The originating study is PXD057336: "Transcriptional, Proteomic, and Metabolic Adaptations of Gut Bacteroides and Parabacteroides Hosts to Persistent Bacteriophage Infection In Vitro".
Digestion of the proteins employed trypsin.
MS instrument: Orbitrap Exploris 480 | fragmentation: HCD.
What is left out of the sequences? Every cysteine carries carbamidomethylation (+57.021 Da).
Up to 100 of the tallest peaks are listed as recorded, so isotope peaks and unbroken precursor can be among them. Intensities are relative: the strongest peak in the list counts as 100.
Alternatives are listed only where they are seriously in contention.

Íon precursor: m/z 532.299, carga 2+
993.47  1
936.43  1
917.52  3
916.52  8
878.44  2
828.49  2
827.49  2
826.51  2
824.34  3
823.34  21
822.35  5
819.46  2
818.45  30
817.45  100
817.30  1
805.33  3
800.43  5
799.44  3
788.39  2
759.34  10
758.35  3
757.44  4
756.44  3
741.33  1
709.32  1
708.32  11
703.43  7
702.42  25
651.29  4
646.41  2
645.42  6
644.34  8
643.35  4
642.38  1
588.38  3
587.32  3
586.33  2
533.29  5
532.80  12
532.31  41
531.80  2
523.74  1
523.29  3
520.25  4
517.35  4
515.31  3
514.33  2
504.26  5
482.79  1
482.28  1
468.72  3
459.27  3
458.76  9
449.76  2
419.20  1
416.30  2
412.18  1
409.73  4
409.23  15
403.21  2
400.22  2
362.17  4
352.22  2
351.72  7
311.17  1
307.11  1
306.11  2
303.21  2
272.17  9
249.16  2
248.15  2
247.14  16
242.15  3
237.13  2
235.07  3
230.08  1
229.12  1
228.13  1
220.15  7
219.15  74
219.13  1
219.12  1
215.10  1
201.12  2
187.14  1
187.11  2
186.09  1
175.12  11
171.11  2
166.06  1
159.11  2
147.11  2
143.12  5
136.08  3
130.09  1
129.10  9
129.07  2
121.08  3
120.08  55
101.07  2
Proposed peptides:
1. FVDGGATLKR (99%)
Elemental formula: C47H78N14O14
Theoretical neutral mass: 1062.5822 Da
Explained intensity: 62%
Neutral mass: 1062.583 Da
Peptide ends: one end was not made by the enzyme
Fragment annotation:
101.07	internal GA-CO
120.08	imm F
121.08	imm F isotope
129.07	internal GA
175.12	y1
186.09	internal GGA
187.11	internal VD-CO
215.10	internal VD
219.15	a2
220.15	a2 isotope
230.08	internal DGG
247.14	b2
248.15	b2 isotope
303.21	y2
351.72	y7++
352.22	y7++ isotope
362.17	b3
400.22	y8-H2O++
409.23	y8++
409.73	y8++ isotope
416.30	y3
449.76	y9-H2O++
458.76	y9++
459.27	y9++ isotope
517.35	y4
588.38	y5
702.42	y7
703.43	y7 isotope
799.44	y8-H2O
800.43	y8-NH3
817.45	y8
818.45	y8 isotope
819.46	y8 2nd isotope
916.52	y9
917.52	y9 isotope